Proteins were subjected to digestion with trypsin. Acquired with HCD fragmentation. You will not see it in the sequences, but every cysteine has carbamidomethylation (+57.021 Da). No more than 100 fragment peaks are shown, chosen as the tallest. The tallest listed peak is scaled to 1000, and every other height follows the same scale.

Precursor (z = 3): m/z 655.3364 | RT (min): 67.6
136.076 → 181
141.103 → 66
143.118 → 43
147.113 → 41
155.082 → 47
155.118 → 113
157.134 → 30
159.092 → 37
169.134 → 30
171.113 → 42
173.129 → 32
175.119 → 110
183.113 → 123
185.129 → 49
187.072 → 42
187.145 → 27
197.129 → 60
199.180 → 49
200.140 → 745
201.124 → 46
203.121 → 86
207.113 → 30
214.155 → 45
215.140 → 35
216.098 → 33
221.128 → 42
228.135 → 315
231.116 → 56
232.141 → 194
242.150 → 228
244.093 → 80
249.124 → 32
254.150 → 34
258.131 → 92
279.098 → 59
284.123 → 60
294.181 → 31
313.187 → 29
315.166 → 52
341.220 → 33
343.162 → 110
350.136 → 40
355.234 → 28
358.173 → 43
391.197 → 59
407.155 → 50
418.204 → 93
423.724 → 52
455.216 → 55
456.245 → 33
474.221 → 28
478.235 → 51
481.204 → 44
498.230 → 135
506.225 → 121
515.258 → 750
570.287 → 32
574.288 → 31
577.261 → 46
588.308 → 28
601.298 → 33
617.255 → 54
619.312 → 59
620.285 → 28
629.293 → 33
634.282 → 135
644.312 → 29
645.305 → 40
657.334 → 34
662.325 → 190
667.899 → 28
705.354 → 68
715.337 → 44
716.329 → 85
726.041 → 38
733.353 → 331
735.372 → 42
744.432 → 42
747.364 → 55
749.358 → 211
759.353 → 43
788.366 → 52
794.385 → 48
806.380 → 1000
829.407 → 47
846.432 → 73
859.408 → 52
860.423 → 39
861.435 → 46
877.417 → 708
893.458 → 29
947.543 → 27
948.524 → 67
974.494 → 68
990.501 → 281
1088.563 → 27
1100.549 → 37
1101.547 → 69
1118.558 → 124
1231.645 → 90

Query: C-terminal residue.
R, that is, arginine.

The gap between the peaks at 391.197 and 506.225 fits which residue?
The distance between the peaks is 115.028, which fits the residue mass of aspartate (D), 115.027.

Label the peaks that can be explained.
136.08 (imm Y), 155.08 (int(PG)), 157.13 (int(LA-CO)), 175.12 (y1), 185.13 (int(LA)), 187.07 (int(DA)), 200.14 (a2), 214.16 (int(IQ-CO)), 216.10 (int(AGS)), 228.14 (b2), 232.14 (y2), 242.15 (int(IQ)), 244.09 (int(DAG)), 258.13 (y5^2), 279.10 (int(YD)), 284.12 (int(PGE)), 313.19 (int(QLA)), 341.22 (int(VIQ)), 343.16 (int(DAGV)), 350.14 (int(YDA)), 355.23 (int(IQL)), 391.20 (b3), 407.16 (int(YDAG)), 418.20 (y4), 498.23 (y5-NH3), 506.23 (b4), 515.26 (y5), 577.26 (b5), 617.26 (b6-NH3), 634.28 (b6), 644.31 (y6-H2O), 645.31 (y6-NH3), 662.33 (y6), 705.35 (a7), 715.34 (b7-H2O), 716.33 (b7-NH3), 733.35 (b7), 749.36 (y7), 788.37 (y8-H2O), 806.38 (y8), 829.41 (b8-NH3), 846.43 (b8), 859.41 (y9-H2O), 860.42 (y17-NH3^2), 877.42 (y9), 974.49 (b9), 990.50 (y10), 1100.55 (y11-H2O), 1118.56 (y11), 1231.65 (y12)

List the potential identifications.
NIYDAGVIQLAGSFPGEGR
Confidence: 0.99
Alternatives: none close

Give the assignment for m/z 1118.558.
The annotation at m/z 1118.558 is y11, which stands for the last 11 residues (QLAGSFPGEGR), charge 1+.